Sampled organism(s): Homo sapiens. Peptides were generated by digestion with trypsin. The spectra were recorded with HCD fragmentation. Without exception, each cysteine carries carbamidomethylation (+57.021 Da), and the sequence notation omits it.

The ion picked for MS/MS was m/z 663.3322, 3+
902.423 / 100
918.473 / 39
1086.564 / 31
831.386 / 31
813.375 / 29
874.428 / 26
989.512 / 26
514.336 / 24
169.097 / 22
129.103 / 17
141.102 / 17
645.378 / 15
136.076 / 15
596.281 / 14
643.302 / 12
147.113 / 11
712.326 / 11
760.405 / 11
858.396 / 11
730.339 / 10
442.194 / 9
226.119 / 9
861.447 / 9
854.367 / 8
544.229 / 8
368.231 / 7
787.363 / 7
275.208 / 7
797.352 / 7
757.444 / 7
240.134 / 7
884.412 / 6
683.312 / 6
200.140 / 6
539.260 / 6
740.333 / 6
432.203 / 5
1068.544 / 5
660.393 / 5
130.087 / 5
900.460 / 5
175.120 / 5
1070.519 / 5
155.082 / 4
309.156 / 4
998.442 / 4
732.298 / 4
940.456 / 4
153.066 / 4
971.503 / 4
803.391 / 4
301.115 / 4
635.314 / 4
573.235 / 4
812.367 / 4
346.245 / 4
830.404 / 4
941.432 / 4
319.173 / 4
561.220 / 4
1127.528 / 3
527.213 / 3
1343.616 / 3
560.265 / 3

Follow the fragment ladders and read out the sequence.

The precursor m/z of 663.3322 at charge 3+ translates to a neutral mass of 1986.975 Da.

y series | from C-terminus | start H2O + H+ (19.018):
y1 147.113: +128.095 = K
y2 275.208: +128.095 = K
y3 346.245: +71.037 = A
y5 514.336: +168.091 = a mass that would fit A + P
y6 645.378: +131.042 = M
y7 760.405: +115.027 = D
y8 861.447: +101.042 = T
y9 918.473: +57.026 = G
y10 989.512: +71.039 = A
y11 1086.564: +97.052 = P
Last y -> MH+ (whole peptide): 901.42 = residues left unassigned

b series from the N-terminal end, starting value H+ (1.007):
b 643.302: +642.295 = residues left unassigned
b 730.339: +87.037 = S
b 831.386: +101.047 = T
b 902.423: +71.037 = A
b 1070.519: +168.096 = a mass that would fit A + P
b 1127.528: +57.009 = G
b 1343.616: +216.088 = a mass that would fit D + T, or E + S

What the steps support is [642.295]STAPAGTDM[168.091]AKK; they leave the rest open.

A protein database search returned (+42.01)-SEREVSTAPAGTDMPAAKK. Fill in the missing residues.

The gap of 642.295 is (+42.01)-SEREV, calculated 642.297.
The gap of 168.091 is PA, calculated 168.090.
Whole peptide: calculated 1986.968 Da, measured 1986.975.

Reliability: 0.99
Assignments: 147.11 is y1; 275.21 is y2; 346.25 is y3; 514.34 is y5; 645.38 is y6; 760.41 is y7; 861.45 is y8; 918.47 is y9; 989.51 is y10; 1086.56 is y11; 643.30 is b5; 730.34 is b6; 831.39 is b7; 902.42 is b8; 1070.52 is b10; 1127.53 is b11; 1343.62 is b13; 129.10 is y1-H2O; 130.09 is y1-NH3; 900.46 is y9-H2O; 971.50 is y10-H2O; 1068.54 is y11-H2O; 527.21 is b4-NH3; 712.33 is b6-H2O; 813.38 is b7-H2O; 884.41 is b8-H2O; 803.39 is a7; 874.43 is a8; 141.10 is int(AP-CO); 169.10 is int(AP); 200.14 is int(AK); 226.12 is int(PAG); 240.13 is int(APA); 368.23 is int(PAAK); 442.19 is int(PAGTD); 573.24 is int(PAGTDM)